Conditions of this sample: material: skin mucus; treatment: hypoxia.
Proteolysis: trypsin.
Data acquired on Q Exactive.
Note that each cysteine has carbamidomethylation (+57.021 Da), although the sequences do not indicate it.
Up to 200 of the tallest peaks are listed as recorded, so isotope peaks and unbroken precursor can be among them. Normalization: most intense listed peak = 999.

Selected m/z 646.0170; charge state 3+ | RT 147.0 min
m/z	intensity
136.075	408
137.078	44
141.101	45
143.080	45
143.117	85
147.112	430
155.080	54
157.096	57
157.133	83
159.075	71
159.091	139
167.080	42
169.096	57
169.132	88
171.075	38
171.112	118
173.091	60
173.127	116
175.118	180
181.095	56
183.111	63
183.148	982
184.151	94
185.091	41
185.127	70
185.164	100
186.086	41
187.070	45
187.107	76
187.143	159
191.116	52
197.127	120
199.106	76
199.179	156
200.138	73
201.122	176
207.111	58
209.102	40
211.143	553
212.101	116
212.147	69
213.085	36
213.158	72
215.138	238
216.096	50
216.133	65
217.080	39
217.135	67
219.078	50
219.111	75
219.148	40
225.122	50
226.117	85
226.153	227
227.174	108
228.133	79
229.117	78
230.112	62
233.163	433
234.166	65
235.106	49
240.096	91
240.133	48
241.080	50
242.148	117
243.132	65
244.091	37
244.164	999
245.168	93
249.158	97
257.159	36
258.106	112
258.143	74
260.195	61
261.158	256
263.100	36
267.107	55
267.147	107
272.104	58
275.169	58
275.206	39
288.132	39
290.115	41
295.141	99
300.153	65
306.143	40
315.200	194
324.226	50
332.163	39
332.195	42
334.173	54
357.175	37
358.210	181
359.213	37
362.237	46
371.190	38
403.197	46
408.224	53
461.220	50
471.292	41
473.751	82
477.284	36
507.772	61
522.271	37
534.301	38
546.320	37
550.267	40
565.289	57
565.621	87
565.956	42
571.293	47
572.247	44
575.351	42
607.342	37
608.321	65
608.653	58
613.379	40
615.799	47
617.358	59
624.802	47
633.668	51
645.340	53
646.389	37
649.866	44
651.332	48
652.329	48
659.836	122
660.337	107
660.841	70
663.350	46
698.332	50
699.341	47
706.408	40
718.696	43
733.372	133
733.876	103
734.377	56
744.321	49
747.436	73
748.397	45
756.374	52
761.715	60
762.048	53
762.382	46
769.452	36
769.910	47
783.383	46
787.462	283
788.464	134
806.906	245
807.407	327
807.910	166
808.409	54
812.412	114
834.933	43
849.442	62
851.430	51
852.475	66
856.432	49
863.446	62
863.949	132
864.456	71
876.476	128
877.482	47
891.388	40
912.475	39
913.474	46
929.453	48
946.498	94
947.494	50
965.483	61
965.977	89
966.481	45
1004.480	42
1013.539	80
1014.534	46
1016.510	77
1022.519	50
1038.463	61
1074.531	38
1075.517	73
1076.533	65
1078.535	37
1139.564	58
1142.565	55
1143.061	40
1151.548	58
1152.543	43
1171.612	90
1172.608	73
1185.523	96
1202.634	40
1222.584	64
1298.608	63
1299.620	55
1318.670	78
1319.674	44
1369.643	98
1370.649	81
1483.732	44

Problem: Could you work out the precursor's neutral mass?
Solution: 1935.029 Da, found by subtracting 1.00728 from the m/z and multiplying the difference by 3.

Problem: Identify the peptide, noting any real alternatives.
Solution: IPIFFFGTHETAFLAPK - 99%

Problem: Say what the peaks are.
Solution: 147.112 = y1; 183.148 = a2; 184.151 = a2 M+1; 211.143 = b2; 212.147 = b2 M+1; 226.153 = y2-H2O; 244.164 = y2; 245.168 = y2 M+1; 288.132 = FGT-H2O internal; 306.143 = FGT internal; 315.200 = y3; 324.226 = b3; 332.195 = AFL internal; 358.210 = PIF internal; 359.213 = PIF internal M+1; 408.224 = IFF internal; 471.292 = b4; 575.351 = y5; 608.321 = y16³⁺; 608.653 = y16³⁺ M+1; 659.836 = y12²⁺; 660.337 = y12²⁺ M+1; 660.841 = y12²⁺ M+2; 733.372 = y13²⁺; 733.876 = y13²⁺ M+1; 734.377 = y13²⁺ M+2; 747.436 = y7; 806.906 = y14²⁺; 807.407 = y14²⁺ M+1; 807.910 = y14²⁺ M+2; 808.409 = y14²⁺ M+3; 863.446 = y15²⁺; 876.476 = y8; 877.482 = y8 M+1; 1013.539 = y9; 1014.534 = y9 M+1; 1171.612 = y11; 1172.608 = y11 M+1; 1318.670 = y12; 1319.674 = y12 M+1